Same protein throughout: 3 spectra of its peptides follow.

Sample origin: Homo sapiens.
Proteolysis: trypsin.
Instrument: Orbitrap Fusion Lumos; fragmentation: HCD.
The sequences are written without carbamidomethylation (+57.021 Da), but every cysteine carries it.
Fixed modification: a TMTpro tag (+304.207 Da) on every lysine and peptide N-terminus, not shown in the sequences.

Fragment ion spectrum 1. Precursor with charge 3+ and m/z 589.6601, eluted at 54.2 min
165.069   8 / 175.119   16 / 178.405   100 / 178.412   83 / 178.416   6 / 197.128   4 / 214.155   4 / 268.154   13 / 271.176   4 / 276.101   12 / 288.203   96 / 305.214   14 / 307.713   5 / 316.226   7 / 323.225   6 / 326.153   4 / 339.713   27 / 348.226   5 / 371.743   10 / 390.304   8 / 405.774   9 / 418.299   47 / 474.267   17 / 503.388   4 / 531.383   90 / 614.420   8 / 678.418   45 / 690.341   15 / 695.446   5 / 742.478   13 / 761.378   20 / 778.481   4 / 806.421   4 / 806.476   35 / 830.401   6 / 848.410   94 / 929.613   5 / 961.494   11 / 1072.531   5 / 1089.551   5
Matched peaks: y1 at 175.119, y2-NH3 at 271.176, internal M(ox)Q at 276.101, y2 at 288.203, cleaved tag at 305.214, a1 at 390.304, b1 at 418.299, y4 at 474.267, a2 at 503.388, b2 at 531.383, b3-CH4SO at 614.420, b3 at 678.418, y6 at 690.341, b4-CH4SO at 742.478, y7 at 761.378, a4 at 778.481, b4 at 806.476, y8-H2O at 830.401, y8 at 848.410, y9 at 961.494, y10-NH3 at 1072.531, y10 at 1089.551
Assignment: LIM(ox)QISATDADIR
How sure: 99%

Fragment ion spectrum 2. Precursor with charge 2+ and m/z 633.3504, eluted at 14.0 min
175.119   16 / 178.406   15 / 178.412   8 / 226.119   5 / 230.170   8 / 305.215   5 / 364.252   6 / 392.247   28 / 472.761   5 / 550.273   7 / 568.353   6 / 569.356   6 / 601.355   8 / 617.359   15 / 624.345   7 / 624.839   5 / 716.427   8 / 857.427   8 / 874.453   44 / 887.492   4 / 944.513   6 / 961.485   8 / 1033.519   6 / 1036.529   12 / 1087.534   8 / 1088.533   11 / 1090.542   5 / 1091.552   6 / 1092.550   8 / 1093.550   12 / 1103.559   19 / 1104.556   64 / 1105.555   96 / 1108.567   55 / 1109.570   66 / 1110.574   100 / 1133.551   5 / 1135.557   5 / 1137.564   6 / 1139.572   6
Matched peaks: y1 at 175.119, cleaved tag at 305.215, a1 at 364.252, b1 at 392.247, y5 at 550.273, b3 at 617.359, p-H2O(2+) at 624.345, p-NH3(2+) at 624.839, b4 at 716.427, y8-NH3 at 857.427, y8 at 874.453, b6 at 887.492, b7 at 944.513
Assignment: SPQVGNGFR
How sure: 99%

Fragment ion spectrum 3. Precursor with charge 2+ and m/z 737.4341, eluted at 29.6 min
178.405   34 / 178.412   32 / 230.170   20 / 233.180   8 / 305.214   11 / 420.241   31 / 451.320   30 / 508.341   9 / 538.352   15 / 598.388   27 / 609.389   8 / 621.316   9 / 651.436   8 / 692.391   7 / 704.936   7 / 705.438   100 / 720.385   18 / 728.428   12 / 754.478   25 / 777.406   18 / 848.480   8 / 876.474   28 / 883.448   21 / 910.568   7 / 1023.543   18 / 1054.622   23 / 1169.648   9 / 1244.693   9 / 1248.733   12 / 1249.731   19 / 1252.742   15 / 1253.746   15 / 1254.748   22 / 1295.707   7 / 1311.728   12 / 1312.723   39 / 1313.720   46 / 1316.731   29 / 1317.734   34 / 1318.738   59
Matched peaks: cleaved tag at 305.214, b1 at 420.241, y1 at 451.320, y2 at 598.388, b4 at 621.316, a5 at 692.391, b5 at 720.385, p-H2O(2+) at 728.428, y4 at 754.478, b6 at 777.406, a7 at 848.480, b7 at 876.474, y6 at 910.568, b8 at 1023.543, y8 at 1054.622
Assignment: DGSGVGVFK
How sure: 99%

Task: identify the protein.
Protocadherin Fat 1 (FAT1, Q14517).